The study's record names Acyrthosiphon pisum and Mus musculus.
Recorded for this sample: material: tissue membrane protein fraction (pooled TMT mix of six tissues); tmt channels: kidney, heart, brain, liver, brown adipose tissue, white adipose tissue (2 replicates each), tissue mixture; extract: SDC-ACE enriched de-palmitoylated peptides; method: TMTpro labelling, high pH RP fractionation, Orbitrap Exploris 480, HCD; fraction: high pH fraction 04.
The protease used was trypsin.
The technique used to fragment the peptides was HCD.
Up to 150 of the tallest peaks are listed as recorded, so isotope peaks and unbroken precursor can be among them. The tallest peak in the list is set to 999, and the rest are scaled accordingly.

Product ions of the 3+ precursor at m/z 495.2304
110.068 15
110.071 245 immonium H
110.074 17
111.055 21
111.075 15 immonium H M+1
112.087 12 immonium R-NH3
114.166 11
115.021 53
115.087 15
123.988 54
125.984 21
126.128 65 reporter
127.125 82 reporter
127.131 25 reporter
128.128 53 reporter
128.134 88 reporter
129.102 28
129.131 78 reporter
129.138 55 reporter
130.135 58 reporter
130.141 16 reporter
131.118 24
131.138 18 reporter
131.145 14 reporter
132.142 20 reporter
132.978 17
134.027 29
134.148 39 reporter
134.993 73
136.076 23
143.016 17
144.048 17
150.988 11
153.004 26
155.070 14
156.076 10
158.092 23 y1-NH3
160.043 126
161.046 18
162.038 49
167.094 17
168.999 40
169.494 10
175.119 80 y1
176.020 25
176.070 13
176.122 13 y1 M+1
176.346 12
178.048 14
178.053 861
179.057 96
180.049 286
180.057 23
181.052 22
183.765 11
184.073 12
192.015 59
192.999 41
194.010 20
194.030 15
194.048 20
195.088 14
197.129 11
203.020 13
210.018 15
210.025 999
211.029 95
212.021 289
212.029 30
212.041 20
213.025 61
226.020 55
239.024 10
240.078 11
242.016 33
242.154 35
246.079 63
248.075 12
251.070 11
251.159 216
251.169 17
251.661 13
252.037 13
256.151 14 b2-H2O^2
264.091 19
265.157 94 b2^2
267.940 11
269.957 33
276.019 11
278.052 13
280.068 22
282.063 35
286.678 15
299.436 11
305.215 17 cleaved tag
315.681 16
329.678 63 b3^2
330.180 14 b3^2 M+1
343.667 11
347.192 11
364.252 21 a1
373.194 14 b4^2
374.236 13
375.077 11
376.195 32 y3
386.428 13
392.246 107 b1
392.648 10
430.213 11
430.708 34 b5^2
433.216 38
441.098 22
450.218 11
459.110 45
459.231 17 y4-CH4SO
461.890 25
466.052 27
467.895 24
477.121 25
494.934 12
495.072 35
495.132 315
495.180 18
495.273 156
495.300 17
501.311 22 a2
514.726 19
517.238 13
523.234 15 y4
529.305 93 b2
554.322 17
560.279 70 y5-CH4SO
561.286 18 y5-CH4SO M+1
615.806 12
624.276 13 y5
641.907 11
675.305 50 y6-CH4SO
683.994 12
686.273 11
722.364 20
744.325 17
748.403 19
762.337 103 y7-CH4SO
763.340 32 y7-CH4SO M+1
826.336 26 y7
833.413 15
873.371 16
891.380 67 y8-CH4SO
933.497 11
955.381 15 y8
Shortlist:
1. (tmtpro)-SHESDTM(ox)SNR | near certain
Modified residues: a TMTpro tag on the N-terminus and oxidation on M7 | Chemical formula: C51[13C]7H95N17[15N]2O24S | Theoretical neutral mass: 1482.6694 Da | Explained intensity: 26% | From protein: E3 ubiquitin-protein ligase UBR3 (Ubr3, Q5U430) | Position in protein: 433-442 | Protein's organism: Mus musculus | Observed mass: 1482.669 Da